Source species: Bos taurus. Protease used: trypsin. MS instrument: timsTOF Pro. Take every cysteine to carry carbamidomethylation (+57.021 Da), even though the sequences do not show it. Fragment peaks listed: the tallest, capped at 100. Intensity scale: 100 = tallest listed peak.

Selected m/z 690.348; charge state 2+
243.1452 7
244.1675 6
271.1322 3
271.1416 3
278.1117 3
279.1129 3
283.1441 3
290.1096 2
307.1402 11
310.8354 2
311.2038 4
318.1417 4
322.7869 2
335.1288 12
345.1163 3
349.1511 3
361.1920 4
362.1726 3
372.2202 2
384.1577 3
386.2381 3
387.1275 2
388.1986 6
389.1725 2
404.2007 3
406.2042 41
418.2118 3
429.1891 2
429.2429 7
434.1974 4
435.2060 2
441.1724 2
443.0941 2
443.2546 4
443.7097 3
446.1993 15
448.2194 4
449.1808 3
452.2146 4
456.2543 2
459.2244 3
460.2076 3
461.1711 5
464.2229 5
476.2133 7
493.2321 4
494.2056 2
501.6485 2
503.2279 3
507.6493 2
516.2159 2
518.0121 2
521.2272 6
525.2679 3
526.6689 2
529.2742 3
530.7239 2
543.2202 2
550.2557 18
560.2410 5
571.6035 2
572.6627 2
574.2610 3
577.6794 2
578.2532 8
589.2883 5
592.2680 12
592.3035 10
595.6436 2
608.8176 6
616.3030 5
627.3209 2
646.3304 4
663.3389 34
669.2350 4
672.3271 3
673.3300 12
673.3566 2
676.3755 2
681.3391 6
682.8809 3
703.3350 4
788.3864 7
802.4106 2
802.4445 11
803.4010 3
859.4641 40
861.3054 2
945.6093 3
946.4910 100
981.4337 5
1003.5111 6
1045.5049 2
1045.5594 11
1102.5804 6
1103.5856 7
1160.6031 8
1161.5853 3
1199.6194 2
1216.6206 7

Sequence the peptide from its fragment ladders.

Precursor at m/z 690.348 and 2+, hence neutral mass 1378.681 Da.

y series, read from the C-terminus, starting from water plus a proton (19.018):
y2 244.1675: +225.1497 = a gap that fits K + P (order open)
y3 372.2202: +128.0527 = Q
y4 429.2429: +57.0227 = G
y5 592.3035: +163.0606 = Y
y7 802.4445: +210.1410 = a gap that fits L/I + P (order open)
y8 859.4641: +57.0196 = G
y9 946.4910: +87.0269 = S
y10 1045.5594: +99.0684 = V
y11 1102.5804: +57.0210 = G
y(n) 1216.6206: +114.0402 = tentatively N, or G + G
MH+ minus the last y ion: 163.07 = Y

Here is the b series, read from the N-terminus and starting from a proton (1.007):
b(n) 278.1117: +277.1044 = a gap that fits N + Y (order open)
b(n) 335.1288: +57.0171 = G
b(n) 434.1974: +99.0686 = V
b(n) 521.2272: +87.0298 = S
b(n) 578.2532: +57.0260 = G
b(n) 788.3864: +210.1332 = a gap that fits L/I + P (order open)

Combined: Y[114.0402 Da]GVSG[210.1332 Da]YGQ[225.1497 Da]. These steps give only the mass of each gap.

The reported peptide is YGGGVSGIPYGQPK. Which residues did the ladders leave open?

114.0402 = GG (calculated 114.043)
210.1332 = IP (calculated 210.137)
225.1497 = PK (calculated 225.148)
The peptide's calculated mass is 1378.688 Da.

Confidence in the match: 99%
Fragment assignments:
946.4910 y9
406.2042 a5
859.4641 y8
550.2557 a7
446.1993 int PYGQ
335.1288 b4
673.3300 b8-H2O
802.4445 y7
1045.5594 y10
307.1402 a4
592.3035 y5
578.2532 b7
1216.6206 y13
429.2429 y4
1103.5856 y11 13C
788.3864 b9
1102.5804 y11
244.1675 y2
681.3391 precursor-H2O^2
521.2272 b6
608.8176 y13^2
560.2410 b7-H2O
318.1417 int PYG
434.1974 b5
672.3271 y6-NH3
278.1117 b3
372.2202 y3